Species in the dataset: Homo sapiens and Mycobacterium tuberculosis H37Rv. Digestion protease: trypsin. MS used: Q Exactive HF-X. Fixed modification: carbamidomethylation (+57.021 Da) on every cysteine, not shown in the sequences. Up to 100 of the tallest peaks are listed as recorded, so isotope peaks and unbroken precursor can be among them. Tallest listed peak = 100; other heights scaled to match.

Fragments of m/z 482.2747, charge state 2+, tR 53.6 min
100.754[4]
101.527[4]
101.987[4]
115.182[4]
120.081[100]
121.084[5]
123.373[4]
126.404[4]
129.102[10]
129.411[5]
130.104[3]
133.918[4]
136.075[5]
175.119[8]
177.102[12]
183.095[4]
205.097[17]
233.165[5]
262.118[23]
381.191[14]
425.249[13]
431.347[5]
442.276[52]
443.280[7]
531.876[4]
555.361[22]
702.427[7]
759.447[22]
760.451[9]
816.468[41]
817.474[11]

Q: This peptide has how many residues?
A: A total of 9 residues.

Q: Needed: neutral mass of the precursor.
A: 962.535 Da, found by subtracting 1.00728 from the m/z and multiplying the difference by 2.

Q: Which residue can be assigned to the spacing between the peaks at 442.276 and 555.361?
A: It works out to 113.085, which fits leucine or isoleucine (L/I) (residue mass 113.084).

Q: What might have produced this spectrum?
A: FGGFIPGIR
Confidence: 99%
Not ruled out: none

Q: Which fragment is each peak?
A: 120.081: Imm-F; 121.084: Imm-F isotope; 175.119: y1; 177.102: a2; 205.097: b2; 262.118: b3; 425.249: y4-NH3; 442.276: y4; 443.280: y4 isotope; 555.361: y5; 702.427: y6; 759.447: y7; 760.451: y7 isotope; 816.468: y8; 817.474: y8 isotope

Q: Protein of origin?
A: Protein translocase subunit SecY (secY, P9WGN3, Mycobacterium tuberculosis), residues 352 to 360.

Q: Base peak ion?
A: m/z 120.081, ion Imm-F, the immonium ion of phenylalanine.

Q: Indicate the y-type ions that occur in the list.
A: y1, y4, y5, y6, y7 and y8.